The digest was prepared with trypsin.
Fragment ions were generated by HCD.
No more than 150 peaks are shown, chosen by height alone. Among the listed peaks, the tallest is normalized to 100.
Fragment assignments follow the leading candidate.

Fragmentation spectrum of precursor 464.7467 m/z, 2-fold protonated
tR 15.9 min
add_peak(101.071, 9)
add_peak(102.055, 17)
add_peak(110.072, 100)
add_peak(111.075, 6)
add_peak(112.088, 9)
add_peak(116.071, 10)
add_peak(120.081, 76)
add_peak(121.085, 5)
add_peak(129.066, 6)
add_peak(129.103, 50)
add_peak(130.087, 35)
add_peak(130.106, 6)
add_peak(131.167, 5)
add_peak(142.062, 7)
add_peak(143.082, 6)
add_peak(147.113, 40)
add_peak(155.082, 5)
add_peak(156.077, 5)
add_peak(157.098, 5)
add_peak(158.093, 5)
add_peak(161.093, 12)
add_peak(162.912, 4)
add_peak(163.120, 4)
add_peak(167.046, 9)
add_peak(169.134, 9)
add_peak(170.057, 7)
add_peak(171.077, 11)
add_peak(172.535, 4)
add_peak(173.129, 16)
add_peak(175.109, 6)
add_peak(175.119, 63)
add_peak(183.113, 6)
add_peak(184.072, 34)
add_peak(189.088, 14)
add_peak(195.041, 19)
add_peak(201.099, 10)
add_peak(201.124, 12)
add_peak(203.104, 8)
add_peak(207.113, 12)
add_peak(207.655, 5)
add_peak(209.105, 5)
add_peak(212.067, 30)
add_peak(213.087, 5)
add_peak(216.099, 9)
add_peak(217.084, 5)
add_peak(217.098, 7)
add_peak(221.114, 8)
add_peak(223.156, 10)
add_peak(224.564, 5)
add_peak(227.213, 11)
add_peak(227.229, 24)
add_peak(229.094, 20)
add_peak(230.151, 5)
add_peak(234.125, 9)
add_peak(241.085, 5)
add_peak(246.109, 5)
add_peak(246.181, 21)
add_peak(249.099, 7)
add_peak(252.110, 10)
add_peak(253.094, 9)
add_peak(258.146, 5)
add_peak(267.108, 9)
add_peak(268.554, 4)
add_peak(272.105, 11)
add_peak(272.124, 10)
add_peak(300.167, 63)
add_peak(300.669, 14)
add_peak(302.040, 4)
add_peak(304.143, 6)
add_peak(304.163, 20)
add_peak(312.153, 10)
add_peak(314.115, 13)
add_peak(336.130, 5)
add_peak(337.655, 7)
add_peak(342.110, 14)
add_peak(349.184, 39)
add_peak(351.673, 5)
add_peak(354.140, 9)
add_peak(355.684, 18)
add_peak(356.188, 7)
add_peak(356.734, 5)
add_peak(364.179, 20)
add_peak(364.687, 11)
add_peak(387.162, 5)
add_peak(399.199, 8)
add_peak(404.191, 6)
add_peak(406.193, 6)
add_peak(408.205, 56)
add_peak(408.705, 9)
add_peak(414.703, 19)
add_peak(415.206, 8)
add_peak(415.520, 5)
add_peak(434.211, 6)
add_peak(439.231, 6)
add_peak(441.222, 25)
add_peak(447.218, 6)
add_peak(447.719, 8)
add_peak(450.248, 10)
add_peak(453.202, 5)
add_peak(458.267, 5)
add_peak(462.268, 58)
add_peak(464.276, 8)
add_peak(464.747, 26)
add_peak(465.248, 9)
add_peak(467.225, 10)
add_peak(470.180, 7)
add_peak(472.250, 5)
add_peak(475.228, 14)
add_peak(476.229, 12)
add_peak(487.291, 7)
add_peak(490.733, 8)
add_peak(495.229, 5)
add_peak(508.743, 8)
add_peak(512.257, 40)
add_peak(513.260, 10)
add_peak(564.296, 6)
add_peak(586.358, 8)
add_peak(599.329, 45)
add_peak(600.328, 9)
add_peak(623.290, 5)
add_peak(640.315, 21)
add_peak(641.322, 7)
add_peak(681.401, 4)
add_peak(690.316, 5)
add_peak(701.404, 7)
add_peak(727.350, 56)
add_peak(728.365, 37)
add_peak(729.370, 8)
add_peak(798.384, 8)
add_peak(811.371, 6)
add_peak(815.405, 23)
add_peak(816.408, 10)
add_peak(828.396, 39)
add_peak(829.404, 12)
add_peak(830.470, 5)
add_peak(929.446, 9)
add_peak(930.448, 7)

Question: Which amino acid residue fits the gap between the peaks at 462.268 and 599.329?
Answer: Delta = 137.061; match: histidine (H) (residue mass 137.059).

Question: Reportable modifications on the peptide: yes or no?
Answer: None to report.

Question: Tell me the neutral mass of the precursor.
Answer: Taking the proton mass 1.00728 off the m/z and then multiplying by 2 gives 927.479 Da.

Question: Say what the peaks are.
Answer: 175.119 -> y1; 349.184 -> y3; 462.268 -> y4; 599.329 -> y5; 300.167 -> y5^2; 728.365 -> y6; 364.687 -> y6^2; 815.405 -> y7; 408.205 -> y7^2; 201.124 -> b2; 467.225 -> b4; 158.093 -> y1-17; 355.684 -> y6-18^2; 798.384 -> y7-17; 399.199 -> y7-18^2; 183.113 -> b2-18; 312.153 -> b3-18; 173.129 -> a2; 439.231 -> a4; 464.747 -> prec^2; 336.130 -> internal SEH-18; 354.140 -> internal SEH; 102.055 -> E immonium; 110.072 -> H immonium; 112.088 -> R-17 immonium; 111.075 -> H immonium 13C; 300.669 -> y5^2 13C; 356.188 -> y6-18^2 13C; 408.705 -> y7^2 13C; 465.248 -> prec^2 13C; 600.328 -> y5 13C; 729.370 -> y6 13C; 816.408 -> y7 13C

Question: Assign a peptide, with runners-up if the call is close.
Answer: LSEHLSSR
ID confidence: 99%
Close rivals: nothing close